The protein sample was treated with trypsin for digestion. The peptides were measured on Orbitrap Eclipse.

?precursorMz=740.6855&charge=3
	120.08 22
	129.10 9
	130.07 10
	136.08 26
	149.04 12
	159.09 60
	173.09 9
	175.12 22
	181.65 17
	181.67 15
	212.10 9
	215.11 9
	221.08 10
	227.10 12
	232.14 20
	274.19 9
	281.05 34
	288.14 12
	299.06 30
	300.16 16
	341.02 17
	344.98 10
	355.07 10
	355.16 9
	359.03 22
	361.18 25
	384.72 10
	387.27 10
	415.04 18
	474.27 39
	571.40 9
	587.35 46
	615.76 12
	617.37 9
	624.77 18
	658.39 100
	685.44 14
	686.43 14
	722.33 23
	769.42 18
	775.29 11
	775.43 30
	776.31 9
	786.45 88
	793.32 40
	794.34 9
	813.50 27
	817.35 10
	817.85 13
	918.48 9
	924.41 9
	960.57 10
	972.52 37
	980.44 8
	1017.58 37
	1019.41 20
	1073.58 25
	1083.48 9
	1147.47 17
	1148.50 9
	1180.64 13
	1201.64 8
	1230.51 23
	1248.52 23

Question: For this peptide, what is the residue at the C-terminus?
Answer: Arginine (R).

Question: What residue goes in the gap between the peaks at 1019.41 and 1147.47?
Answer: The spacing comes out at 128.06. That corresponds to glutamine (Q), residue mass 128.06.

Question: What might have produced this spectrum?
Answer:
- FPGEM(ox)NTPEQTWQALLEGR [0.98]

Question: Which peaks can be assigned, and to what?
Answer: 175.12 is y1; 232.14 is y2; 361.18 is y3; 474.27 is y4; 587.35 is y5; 658.39 is y6; 786.45 is y7; 972.52 is y8; 1073.58 is y9; 1201.64 is y10; 793.32 is b7; 1019.41 is b9; 1147.47 is b10; 1248.52 is b11; 769.42 is y7-NH3; 384.72 is y7-H2O++; 1083.48 is b10-CH4SO; 1230.51 is b11-H2O; 227.10 is int. PE; 288.14 is int. TW; 300.16 is int. LEG; 355.16 is int. PEQ; 120.08 is imm. F; 159.09 is imm. W

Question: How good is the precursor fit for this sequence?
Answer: The m/z should be 740.6845 in theory, so the error is +1.3 ppm.

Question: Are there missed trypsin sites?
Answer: There are none.

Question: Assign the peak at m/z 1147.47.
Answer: m/z 1147.47 is b10: the first 10 residues (FPGEMNTPEQ), charge 1+.

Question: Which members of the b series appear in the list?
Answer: b7, b9, b10 and b11.